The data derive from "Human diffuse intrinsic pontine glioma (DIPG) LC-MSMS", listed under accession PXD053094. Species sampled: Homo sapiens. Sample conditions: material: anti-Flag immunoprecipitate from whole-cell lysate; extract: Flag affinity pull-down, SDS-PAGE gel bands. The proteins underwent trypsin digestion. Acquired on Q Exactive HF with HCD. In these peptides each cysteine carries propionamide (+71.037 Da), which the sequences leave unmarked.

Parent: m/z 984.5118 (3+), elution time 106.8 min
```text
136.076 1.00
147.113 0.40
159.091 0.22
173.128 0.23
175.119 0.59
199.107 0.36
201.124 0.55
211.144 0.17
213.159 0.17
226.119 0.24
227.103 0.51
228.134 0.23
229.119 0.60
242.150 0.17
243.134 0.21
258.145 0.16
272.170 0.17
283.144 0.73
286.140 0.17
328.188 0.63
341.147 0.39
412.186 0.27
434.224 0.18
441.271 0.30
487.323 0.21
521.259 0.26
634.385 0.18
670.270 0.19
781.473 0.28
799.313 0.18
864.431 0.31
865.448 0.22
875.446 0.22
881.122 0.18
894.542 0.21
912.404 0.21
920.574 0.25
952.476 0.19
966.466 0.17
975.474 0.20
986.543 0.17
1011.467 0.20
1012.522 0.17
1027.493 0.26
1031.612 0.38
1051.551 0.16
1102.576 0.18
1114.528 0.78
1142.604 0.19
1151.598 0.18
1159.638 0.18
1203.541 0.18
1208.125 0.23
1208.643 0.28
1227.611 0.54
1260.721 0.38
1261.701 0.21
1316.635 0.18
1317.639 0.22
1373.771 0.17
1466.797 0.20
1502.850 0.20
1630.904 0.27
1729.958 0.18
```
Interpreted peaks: 147.11 -> y1, 487.32 -> y4, 634.39 -> y5, 781.47 -> y6, 894.54 -> y7, 1031.61 -> y8, 1260.72 -> y10, 1373.77 -> y11, 1502.85 -> y12, 1630.90 -> y13, 1729.96 -> y14, 986.54 -> y16 2+, 1208.13 -> y20 2+, 881.12 -> y22 3+, 1142.60 -> y19-NH3 2+, 283.14 -> a2, 341.15 -> internal PEN, 670.27 -> internal PENAEE, 136.08 -> imm Y
Proposed peptide: FYPENAEEELVQEITQHLFFLQVK
Match confidence: strong, 90%
Other contenders: none close
Modifications: none | Elemental formula: C138H203N31O41 | Monoisotopic mass: 2950.4753 Da | From protein: Merlin (NF2, P35240) | Position in protein: 100-123 | Organism: Homo sapiens